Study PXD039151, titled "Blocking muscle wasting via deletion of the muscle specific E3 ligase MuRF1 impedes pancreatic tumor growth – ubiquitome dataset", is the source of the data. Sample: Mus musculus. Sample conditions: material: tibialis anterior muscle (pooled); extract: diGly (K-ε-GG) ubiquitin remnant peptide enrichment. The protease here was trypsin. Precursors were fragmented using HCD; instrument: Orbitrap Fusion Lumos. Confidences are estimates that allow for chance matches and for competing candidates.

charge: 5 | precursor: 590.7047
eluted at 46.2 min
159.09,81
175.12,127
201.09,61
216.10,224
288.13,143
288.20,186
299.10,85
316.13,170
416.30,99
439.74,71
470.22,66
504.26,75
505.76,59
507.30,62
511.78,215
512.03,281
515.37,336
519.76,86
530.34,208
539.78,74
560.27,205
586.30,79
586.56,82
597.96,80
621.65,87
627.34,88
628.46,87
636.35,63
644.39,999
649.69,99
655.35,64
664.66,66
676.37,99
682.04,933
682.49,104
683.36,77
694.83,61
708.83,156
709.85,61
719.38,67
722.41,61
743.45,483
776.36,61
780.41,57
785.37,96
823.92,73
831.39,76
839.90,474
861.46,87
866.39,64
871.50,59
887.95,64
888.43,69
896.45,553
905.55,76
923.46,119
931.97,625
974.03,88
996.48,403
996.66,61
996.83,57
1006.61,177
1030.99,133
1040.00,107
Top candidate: KIQHELEEAEERADIAESQVNK(+114.04)LR (0.50) or KLQHELEEAEERADIAESQVNK(+114.04)LR (0.50)
Measured neutral mass: 2948.487 Da
Peak labels (top candidate): 644.39 y4+, 931.97 b16++, 896.45 b15++, 743.45 y5+, 839.90 b14++, 996.48 b17++, 530.34 y3+, 560.27 b14+++, 288.20 y2+, 1030.99 b18-H2O++, 175.12 y1+, 923.46 b16-NH3++, 1040.00 b18++, 627.34 y10-H2O++, 861.46 b7-NH3+, 621.65 b16+++, 597.96 b15+++, 831.39 b14-NH3++, 504.26 b8++, 539.78 b9++, 439.74 b7++, 664.66 b17+++, 887.95 b15-NH3++, 636.35 b5+, 507.30 b4+, 201.09 int EA, 871.50 y6+
Probable co-eluting peptide: WEPPKYDGGSHVTNYIVLKR/4 at m/z 590.56, with 316.13 b2+, 416.30 y3+, 515.37 y4+, 628.46 y5+, 905.55 y7+, 1006.61 y8+